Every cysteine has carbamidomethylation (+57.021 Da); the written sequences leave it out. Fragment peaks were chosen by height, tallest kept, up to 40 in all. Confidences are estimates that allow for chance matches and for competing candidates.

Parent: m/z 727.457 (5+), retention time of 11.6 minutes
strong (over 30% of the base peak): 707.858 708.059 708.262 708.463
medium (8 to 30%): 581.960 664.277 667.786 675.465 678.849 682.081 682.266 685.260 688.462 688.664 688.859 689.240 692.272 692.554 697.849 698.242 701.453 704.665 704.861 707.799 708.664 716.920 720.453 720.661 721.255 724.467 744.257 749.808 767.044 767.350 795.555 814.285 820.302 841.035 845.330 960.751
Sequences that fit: unassigned

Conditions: The sample comes from Homo sapiens. The sample: strain: HEK293T; material: cell lysate; extract: TiO2 phosphopeptide enrichment; genotype: GFP only (control). Proteolysis was carried out with trypsin.